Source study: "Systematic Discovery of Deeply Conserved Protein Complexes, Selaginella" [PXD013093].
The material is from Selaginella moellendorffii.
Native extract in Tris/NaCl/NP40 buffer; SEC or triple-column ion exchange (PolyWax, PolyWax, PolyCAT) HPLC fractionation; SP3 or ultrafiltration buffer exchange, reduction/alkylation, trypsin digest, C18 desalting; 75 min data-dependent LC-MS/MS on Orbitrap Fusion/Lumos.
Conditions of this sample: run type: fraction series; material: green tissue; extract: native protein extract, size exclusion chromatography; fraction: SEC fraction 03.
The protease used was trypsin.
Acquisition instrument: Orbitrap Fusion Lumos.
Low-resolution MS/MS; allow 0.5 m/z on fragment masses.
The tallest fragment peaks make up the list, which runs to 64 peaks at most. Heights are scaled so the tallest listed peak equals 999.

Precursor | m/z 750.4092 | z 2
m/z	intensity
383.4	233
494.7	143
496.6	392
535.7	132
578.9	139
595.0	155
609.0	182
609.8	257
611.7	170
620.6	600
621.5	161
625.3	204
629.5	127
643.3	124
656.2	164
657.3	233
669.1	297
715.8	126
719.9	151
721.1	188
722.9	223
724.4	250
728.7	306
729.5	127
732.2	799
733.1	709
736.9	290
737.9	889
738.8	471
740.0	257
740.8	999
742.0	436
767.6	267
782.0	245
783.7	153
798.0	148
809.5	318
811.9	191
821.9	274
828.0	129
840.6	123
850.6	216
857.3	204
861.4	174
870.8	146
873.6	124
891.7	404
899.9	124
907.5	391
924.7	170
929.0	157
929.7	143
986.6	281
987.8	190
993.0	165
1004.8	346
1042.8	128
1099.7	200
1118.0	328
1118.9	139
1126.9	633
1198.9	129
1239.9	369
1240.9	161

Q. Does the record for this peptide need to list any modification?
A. Negative.

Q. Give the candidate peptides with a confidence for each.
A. LFLDSDSLLLNLH (0.99)

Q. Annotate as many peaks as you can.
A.
383.4	y3
496.6	y4
924.7	y8
1126.9	y10
1239.9	y11
620.6	y11 2+
891.7	b8
1004.8	b9
1118.0	b10
873.6	b8-H2O
1118.9	b10 13C
1240.9	y11 13C

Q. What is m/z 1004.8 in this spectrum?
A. The ion observed at m/z 1004.8 is b9. It represents the first 9 residues (LFLDSDSLL), charge 1+.

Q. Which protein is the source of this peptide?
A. Prohibitin (SELMODRAFT_444067, D8S700), residues 279 to 291 (shared; other genes: 1).

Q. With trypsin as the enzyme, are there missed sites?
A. No, none.